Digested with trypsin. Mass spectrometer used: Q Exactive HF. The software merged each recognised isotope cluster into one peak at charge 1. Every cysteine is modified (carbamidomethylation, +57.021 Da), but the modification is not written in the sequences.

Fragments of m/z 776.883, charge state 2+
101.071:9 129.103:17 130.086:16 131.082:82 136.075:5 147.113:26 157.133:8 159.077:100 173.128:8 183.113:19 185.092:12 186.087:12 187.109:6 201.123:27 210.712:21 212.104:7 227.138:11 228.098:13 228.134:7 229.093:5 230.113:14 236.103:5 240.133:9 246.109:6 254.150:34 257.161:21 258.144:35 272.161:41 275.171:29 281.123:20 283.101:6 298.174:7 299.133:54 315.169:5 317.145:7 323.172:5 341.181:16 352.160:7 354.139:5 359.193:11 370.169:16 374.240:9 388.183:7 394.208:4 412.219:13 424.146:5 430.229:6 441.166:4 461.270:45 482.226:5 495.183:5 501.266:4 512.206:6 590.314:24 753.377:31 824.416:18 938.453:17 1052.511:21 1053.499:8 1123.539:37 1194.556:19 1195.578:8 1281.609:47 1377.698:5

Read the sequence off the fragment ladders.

The neutral mass calculated from the precursor m/z 776.883 and charge 2+ is 1551.751 Da.

y ladder from the C-terminus, baseline water + proton = 19.018:
y1 147.113: +128.095 = K
y2 275.171: +128.058 = Q
y3 374.240: +99.069 = V
y4 461.270: +87.030 = S
y5 590.314: +129.044 = E
y6 753.377: +163.063 = Y
y7 824.416: +71.039 = A
y8 938.453: +114.037 = N
y10 1123.539: +185.086 = a gap consistent with A + N, or G + Q
y12 1281.609: +158.070 = a gap consistent with A + S, or G + T
MH+ minus the last y ion: 271.15 = unidentified residues

The b series goes from the N-terminus, and its starting value is a proton (1.007):
b2 159.077: +158.070 = a gap consistent with A + S, or G + T
b3 272.161: +113.084 = L/I
b4 359.193: +87.032 = S
b5 430.229: +71.036 = A
b6 501.266: +71.037 = A

b 501.266 plus y 938.453 differs from the neutral mass plus two protons by 114.05 = N

Combined: [158.070 Da]LSAANNAYESVQK. These steps give only the mass of each gap. Read L as L or I.

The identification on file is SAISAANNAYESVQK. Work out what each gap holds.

- SA: calculated 158.069, observed 158.070
The whole peptide comes to 1551.753 Da, against 1551.751 measured.

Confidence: 0.99
Fragment ions: immonium Q = 101.071, y1-H2O = 129.103, y1-NH3 = 130.086, a2 = 131.082, immonium Y = 136.075, y1 = 147.113, b2 = 159.077, internal IS-CO = 173.128, internal IS-H2O = 183.113, internal AN = 186.087, internal SV = 187.109, internal IS = 201.123, internal SAA-H2O = 212.104, internal VQ = 228.134, internal NN = 229.093, internal SAA = 230.113, b3-H2O = 254.150, y2-H2O = 257.161, y2-NH3 = 258.144, b3 = 272.161, y2 = 275.171, internal SVQ = 315.169, b4-H2O = 341.181, b4 = 359.193, y3 = 374.240, b5-H2O = 412.219, b5 = 430.229, y4 = 461.270, b6 = 501.266, y5 = 590.314, y6 = 753.377, y7 = 824.416, y8 = 938.453, y10 = 1123.539, y12 = 1281.609